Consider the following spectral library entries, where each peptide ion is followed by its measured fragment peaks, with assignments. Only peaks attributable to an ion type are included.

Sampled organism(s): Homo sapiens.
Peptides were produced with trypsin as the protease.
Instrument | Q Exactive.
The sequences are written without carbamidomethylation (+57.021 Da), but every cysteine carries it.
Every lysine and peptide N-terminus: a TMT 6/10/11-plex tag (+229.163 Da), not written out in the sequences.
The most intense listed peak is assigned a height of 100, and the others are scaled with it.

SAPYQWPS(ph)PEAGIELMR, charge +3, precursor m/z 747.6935
<pre>
- 159.091:78 = immonium W
- 175.118:21 = y1
- 230.169:56 = whole tag
- 265.057:16 = internal-PS(ph)
- 317.201:31 = b1
- 360.242:21 = a2
- 388.237:100 = b2
- 548.286:24 = y4
- 620.359:28 = a4
- 648.355:44 = b4
- 718.388:31 = y6
- 776.412:53 = b5
- 789.429:38 = y7
- 1015.519:33 = y9
- 1181.590:22 = y11-H3PO4
- 1182.599:29 = y11-H3PO4 13C
</pre>
P(correct): 0.99